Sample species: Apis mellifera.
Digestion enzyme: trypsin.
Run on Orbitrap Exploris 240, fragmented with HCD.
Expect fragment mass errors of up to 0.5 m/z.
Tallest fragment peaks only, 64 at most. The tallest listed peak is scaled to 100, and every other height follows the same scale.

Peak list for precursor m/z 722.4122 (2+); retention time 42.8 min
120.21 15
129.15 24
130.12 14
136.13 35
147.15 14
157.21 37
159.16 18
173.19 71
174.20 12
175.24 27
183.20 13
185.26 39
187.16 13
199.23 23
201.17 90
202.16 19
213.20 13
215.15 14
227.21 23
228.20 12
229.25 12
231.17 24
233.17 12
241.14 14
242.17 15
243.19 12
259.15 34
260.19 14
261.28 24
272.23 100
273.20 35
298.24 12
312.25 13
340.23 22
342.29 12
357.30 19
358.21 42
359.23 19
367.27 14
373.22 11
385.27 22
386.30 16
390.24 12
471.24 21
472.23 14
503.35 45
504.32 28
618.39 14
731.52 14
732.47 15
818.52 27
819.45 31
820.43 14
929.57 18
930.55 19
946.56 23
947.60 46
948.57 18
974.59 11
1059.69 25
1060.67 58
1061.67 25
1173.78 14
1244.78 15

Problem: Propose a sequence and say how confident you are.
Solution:
  SIAILQSLDTQVR | almost certain

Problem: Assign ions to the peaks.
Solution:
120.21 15 ?
129.15 24 ?
130.12 14 ?
136.13 35 ?
147.15 14 ?
157.21 37 y1-H2O
159.16 18 ?
173.19 71 a2
174.20 12 ?
175.24 27 y1
183.20 13 b2-H2O
185.26 39 ?
187.16 13 ?
199.23 23 ?
201.17 90 b2
202.16 19 ?
213.20 13 ?
215.15 14 ?
227.21 23 ?
228.20 12 ?
229.25 12 ?
231.17 24 ?
233.17 12 ?
241.14 14 ?
242.17 15 ?
243.19 12 ?
259.15 34 ?
260.19 14 ?
261.28 24 ?
272.23 100 b3
273.20 35 ?
298.24 12 ?
312.25 13 ?
340.23 22 ?
342.29 12 ?
357.30 19 a4
358.21 42 ?
359.23 19 ?
367.27 14 b4-H2O
373.22 11 ?
385.27 22 b4
386.30 16 ?
390.24 12 ?
471.24 21 ?
472.23 14 ?
503.35 45 y4
504.32 28 ?
618.39 14 y5
731.52 14 y6
732.47 15 ?
818.52 27 y7
819.45 31 ?
820.43 14 ?
929.57 18 y8-NH3
930.55 19 ?
946.56 23 y8
947.60 46 ?
948.57 18 ?
974.59 11 ?
1059.69 25 y9
1060.67 58 ?
1061.67 25 ?
1173.78 14 ?
1244.78 15 ?

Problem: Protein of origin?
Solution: RNA helicase (409866, A0A7M7R488), residues 85 to 97.

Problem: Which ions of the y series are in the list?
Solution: y1, y4, y5, y6, y7, y8 and y9.